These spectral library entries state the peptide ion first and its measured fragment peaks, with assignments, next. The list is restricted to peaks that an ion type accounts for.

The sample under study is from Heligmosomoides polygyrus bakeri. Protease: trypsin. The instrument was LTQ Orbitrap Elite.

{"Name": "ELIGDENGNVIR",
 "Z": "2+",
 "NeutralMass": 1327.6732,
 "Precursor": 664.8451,
 "data": [[102.054,1,"a1"],[171.112,3,"IG internal"],[175.118,9,"y1"],[215.138,45,"a2"],[225.123,8,"b2-H2O"],[243.133,51,"b2"],[286.140,8,"IGD internal"],[288.204,7,"y2"],[302.099,2,"GDE internal"],[338.207,6,"b3-H2O"],[356.218,3,"b3"],[395.228,2,"b4-H2O"],[415.179,2,"IGDE internal"],[458.729,1,"y8++"],[501.311,3,"y4"],[510.258,1,"b5-H2O"],[534.773,4,"y10-H2O++"],[543.781,21,"y10++"],[558.336,11,"y5"],[600.324,2,"y11++"],[672.379,17,"y6"],[801.422,17,"y7"],[899.426,1,"y8-NH3"],[916.449,17,"y8"],[973.468,100,"y9"],[1069.534,1,"y10-NH3"],[1086.553,30,"y10"]]}
P(correct): 0.99